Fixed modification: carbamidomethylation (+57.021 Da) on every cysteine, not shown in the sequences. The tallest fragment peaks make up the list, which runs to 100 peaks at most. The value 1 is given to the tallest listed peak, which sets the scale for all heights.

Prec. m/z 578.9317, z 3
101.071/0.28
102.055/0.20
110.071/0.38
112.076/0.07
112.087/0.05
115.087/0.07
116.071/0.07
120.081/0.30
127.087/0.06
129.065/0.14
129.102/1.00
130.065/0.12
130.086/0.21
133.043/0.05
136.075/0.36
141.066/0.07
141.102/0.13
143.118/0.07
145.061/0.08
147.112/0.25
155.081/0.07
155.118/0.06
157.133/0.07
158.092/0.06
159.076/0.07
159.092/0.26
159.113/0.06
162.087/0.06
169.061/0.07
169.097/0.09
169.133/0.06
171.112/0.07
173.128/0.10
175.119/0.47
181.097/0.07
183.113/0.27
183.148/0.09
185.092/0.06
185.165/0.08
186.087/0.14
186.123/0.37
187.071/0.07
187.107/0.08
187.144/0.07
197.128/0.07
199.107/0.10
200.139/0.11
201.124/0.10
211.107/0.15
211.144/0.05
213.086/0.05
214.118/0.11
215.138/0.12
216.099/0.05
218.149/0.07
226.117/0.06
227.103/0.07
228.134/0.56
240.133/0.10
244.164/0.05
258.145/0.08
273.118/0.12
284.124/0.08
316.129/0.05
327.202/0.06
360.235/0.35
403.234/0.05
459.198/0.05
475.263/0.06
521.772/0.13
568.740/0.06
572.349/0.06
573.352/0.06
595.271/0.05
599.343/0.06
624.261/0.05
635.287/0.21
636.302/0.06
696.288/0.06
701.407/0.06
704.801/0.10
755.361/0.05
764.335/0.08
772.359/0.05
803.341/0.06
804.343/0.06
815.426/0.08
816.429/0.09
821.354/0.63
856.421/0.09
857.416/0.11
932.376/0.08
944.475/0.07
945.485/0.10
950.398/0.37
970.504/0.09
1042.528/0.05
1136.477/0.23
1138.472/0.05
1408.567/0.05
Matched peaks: {"175.119": "y1", "360.235": "y3", "475.263": "y4", "635.287": "y5", "764.335": "y6", "821.354": "y7", "950.398": "y8", "1136.477": "y9", "568.740": "y9²⁺", "704.801": "y12²⁺", "228.134": "b2", "327.202": "b3", "158.092": "y1-NH3", "803.341": "y7-H2O", "624.261": "y10-NH3²⁺", "696.288": "y12-NH3²⁺", "211.107": "b2-NH3", "200.139": "a2", "273.118": "int. SGQ", "459.198": "int. SGQW", "101.071": "immonium Q", "102.055": "immonium E", "112.087": "immonium R-NH3", "133.043": "immonium C(cam)", "159.092": "immonium W", "804.343": "y7-H2O isotope"}
Best hit: INVSGQWEGECN(deam)GKR (99%)
Modified residues: deamidation on N12
Monoisotopic mass: 1733.7791 Da
Precursor error: -3.4 ppm
Backbone bonds with an ion: 10 of 14
From protein: Adapter molecule crk (CRK, P46108)
Position in protein: 269-283
Precursor neutral mass: 1733.773 Da

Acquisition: Organism: Homo sapiens. Sample conditions: strain: ZR-75-1; material: cultured breast cancer cells; health: breast carcinoma cell line; method: label-free LC-MS/MS, Q Exactive. Proteins were proteolysed with trypsin. The method of fragmentation was HCD.